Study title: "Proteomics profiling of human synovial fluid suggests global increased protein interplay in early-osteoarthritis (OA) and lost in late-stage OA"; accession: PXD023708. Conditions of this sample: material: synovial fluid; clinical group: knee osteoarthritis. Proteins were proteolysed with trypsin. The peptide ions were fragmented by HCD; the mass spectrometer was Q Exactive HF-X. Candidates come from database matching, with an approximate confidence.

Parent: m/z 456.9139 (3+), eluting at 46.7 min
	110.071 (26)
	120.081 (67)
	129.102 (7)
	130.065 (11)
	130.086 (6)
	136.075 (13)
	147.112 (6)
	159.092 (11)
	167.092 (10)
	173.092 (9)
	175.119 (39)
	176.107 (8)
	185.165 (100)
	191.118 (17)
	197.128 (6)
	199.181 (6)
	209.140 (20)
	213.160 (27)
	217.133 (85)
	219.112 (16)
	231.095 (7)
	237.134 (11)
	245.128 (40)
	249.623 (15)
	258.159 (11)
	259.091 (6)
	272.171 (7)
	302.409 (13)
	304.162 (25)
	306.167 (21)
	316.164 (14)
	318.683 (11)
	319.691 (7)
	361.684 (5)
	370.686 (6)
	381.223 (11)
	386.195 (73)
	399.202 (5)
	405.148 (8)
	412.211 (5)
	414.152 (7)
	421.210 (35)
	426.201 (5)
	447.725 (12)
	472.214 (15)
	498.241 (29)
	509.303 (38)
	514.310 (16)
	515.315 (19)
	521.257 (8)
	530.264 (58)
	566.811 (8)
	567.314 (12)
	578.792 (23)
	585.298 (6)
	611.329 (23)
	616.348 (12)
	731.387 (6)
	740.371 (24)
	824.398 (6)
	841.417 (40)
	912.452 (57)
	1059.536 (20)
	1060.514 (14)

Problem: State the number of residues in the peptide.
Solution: Length: 11 residues.

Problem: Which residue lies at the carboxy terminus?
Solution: Arginine [R].

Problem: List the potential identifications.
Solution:
1) LVPFATELH[Carbamidomethyl]ER, 0.90

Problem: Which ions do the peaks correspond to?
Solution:
* 175.119 = y1+
* 304.162 = y2+
* 498.241 = y3+
* 249.623 = y3++
* 611.329 = y4+
* 306.167 = y4++
* 740.371 = y5+
* 370.686 = y5++
* 841.417 = y6+
* 421.210 = y6++
* 912.452 = y7+
* 1059.536 = y8+
* 530.264 = y8++
* 578.792 = y9++
* 386.195 = y9+++
* 213.160 = b2+
* 361.684 = y5-H2O++
* 824.398 = y6-NH3+
* 412.211 = y6-H2O++
* 447.725 = y7-H2O++
* 521.257 = y8-H2O++
* 185.165 = a2+
* 173.092 = internal AT
* 191.118 = internal FA-CO
* 197.128 = internal VP
* 217.133 = internal PF-CO
* 219.112 = internal FA
* 245.128 = internal PF
* 316.164 = internal PFA
* 110.071 = Imm-H
* 120.081 = Imm-F